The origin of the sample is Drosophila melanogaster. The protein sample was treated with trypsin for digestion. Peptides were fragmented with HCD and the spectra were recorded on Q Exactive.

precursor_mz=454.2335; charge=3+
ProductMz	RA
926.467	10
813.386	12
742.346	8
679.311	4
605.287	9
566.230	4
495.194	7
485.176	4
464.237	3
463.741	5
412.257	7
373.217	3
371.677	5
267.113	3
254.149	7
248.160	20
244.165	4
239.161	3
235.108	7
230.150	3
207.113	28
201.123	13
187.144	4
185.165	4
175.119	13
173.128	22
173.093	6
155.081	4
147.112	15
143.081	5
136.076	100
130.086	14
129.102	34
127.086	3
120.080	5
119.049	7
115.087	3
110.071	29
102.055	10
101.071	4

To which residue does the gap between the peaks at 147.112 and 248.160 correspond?
A gap of 101.048 fits threonine (T), residue mass 101.048.

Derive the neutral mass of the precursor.
Applying (m/z − 1.00728) × 3 yields 1359.679 Da.

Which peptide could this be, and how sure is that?
YATVIAHNQDTK
Est. probability: 0.99

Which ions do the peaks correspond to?
mz,ion
101.071,imm(Q)
110.071,imm(H)
129.102,y(1)-H2O
130.086,y(1)-NH3
136.076,imm(Y)
147.112,y(1)
173.093,y(3)-H2O^2
173.128,internal TV-CO
201.123,internal TV
207.113,a(2)
230.150,y(2)-H2O
235.108,b(2)
248.160,y(2)
371.677,y(6)^2
463.741,y(8)^2
495.194,internal HNQD
605.287,y(5)
742.346,y(6)
813.386,y(7)
926.467,y(8)

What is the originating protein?
Large ribosomal subunit protein uL2 (RpL8, Q9V3G1), residues 133 to 144 (other genes whose proteins hold it: 1).

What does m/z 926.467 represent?
That's y(8) at m/z 926.467, in other words the last 8 residues (IAHNQDTK), charge 1+.

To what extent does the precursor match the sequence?
The theoretical value, m/z 454.2334, yields a relative error of +0.3 ppm.